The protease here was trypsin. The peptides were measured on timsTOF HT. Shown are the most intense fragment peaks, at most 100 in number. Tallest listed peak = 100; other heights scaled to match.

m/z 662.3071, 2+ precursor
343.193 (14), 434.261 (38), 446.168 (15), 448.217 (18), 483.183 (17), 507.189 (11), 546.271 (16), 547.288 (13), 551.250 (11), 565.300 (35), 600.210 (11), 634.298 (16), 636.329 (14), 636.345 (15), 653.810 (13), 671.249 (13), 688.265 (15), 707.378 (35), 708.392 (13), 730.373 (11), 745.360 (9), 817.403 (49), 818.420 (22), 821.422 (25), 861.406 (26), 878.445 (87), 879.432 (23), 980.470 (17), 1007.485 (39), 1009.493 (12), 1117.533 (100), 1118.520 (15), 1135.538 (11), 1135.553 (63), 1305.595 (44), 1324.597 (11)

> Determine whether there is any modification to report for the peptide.
No modification to report.

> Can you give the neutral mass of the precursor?
1322.600 Da, the result of (m/z minus 1.00728) times 2.

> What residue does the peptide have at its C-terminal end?
That is lysine (K).

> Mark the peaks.
y4 434.261
y5 565.300
y6 636.345
y7 707.378
y8 821.422
y9 878.445
y10 1007.485
y11 1135.538
b4 446.168
b7 688.265
y5-18 547.288
y9-17 861.406
y11-18 1117.533
y11-17 1118.520
b6-17 600.210
b7-17 671.249

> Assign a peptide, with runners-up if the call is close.
GMQEGNAAMSISK
Probability correct: 99%